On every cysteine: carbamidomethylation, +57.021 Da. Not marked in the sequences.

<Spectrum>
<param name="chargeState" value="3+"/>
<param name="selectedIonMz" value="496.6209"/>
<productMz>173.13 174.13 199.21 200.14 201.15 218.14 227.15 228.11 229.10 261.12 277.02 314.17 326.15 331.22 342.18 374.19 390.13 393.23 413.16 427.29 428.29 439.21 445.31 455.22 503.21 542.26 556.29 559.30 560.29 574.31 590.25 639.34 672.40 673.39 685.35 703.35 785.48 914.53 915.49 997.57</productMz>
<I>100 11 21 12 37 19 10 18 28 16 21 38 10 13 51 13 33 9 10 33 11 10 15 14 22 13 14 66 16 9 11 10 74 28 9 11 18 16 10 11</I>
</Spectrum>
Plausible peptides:
1. TVIIM(+15.99)ELINNIAK	very strong, 99%
Theoretical neutral mass: 1486.8429 Da | Cleavages seen: 10 of 12 | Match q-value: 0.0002 | Neutral mass: 1486.841 Da | Order not fixed by the main ion series: T1-V2, A12-K13
Assigned peaks: 173.13 [a2] | 201.15 [b2] | 218.14 [y2] | 314.17 [b3] | 331.22 [y3] | 393.23 [y7(2+)] | 427.29 [b4] | 445.31 [y4] | 542.26 [y5-NH3] | 556.29 [b5-H2O] | 559.30 [y5] | 560.29 [y5 isotope] | 574.31 [b5] | 672.40 [y6] | 673.39 [y6 isotope] | 703.35 [b6] | 785.48 [y7] | 914.53 [y8] | 915.49 [y8 isotope]

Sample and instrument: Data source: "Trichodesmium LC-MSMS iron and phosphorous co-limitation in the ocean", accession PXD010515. This sample is of Trichodesmium erythraeum IMS101 origin. Conditions of this sample: strain: IMS101. Proteolysis was carried out with trypsin. Measured on Orbitrap Fusion. Fragment tolerance: 0.5 m/z.